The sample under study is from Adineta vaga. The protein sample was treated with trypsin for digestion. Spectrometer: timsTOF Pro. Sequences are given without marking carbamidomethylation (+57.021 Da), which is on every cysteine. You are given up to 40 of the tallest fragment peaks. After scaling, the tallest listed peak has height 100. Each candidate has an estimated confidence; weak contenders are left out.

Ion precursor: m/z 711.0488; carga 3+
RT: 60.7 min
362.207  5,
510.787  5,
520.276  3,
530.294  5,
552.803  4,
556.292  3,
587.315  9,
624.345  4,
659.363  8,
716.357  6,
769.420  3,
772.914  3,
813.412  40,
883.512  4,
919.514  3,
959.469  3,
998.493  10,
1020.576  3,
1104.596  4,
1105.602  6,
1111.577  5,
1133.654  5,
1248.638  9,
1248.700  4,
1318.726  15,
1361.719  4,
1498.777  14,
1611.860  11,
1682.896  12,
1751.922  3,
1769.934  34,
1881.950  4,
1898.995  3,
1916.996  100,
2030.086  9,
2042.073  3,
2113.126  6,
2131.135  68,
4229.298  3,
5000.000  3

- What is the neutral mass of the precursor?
  Neutral mass: 2130.125 Da; formula: (m/z − 1.00728) × 3.

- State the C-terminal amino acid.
  Lysine, K.

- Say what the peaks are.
  y6 = 530.294, y7 +G = 587.315, y8 +E = 716.357, y9 +P = 813.412, y12 +GGA = 998.493, y13 +L = 1111.577, y13^2+ = 556.292, y14 +H = 1248.638, y15 +L = 1361.719, y16 +H = 1498.777, y17 +L = 1611.860, y18 +A = 1682.896, y20 +FS = 1916.996, y21 +L = 2030.086, b3 +TLF = 362.207, b5 +SA = 520.276, b8 +LHL = 883.512, b9^2+ +H = 510.787, b10 +L = 1133.654, b12^2+ +GG = 624.345, b13 +A = 1318.726, b15^2+ +PE = 772.914, b18 +GPA = 1769.934, y20-H2O = 1898.995, b18-H2O = 1751.922, precursor = 2131.135

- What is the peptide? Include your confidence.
  TLFSALHLHLGGAPEGPAGTGK
Match confidence: secure, 99%

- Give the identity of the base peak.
  m/z: 1916.996 | Ion: y20 | Description: the last 20 residues (FSALHLHLGGAPEGPAGTGK), charge 1+

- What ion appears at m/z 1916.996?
  Ion y20 is the peak at m/z 1916.996: the last 20 residues (FSALHLHLGGAPEGPAGTGK), charge 1+.

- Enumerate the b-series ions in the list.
  b3, b5, b8, b9, b10, b12, b13, b15 and b18.